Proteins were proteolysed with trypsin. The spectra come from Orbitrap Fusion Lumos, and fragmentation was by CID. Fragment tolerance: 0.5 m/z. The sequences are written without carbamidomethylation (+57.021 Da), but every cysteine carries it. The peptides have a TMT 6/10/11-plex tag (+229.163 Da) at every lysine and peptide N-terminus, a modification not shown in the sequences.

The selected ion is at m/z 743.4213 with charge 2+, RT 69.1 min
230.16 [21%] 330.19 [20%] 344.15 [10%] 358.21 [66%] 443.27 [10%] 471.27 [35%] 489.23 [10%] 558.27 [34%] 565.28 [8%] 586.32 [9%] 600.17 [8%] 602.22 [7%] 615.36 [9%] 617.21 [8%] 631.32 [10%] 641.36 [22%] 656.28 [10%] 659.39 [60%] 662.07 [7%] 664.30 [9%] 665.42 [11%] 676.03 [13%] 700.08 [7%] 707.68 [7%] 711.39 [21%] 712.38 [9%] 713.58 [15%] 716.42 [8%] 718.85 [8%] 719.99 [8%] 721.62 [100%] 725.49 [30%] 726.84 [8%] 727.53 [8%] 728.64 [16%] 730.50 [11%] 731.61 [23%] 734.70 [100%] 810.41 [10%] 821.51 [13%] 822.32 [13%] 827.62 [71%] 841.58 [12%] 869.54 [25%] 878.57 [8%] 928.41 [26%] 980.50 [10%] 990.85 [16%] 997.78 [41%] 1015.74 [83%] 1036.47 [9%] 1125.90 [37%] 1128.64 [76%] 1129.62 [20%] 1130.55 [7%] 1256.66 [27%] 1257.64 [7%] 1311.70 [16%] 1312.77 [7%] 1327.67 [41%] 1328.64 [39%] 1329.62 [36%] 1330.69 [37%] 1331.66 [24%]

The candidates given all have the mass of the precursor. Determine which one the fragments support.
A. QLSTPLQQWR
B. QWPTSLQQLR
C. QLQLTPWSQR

A, peptide QLSTPLQQWR.

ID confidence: 0.99
What each peak is:
734.70: precursor-H2O++
1015.74: y8
1128.64: y9
827.62: y6
358.21: b1
659.39: b4
997.78: b7
1125.90: b8
471.27: b2
558.27: b3
928.41: y7
869.54: b6
641.36: b4-H2O
330.19: a1
1129.62: y9 isotope
1311.70: b9
841.58: a6
730.50: y5
443.27: a2
980.50: b7-NH3
344.15: y2-NH3
489.23: y3
810.41: y6-NH3
631.32: a4
600.17: y4-NH3
565.28: y9++
617.21: y4
1312.77: b9 isotope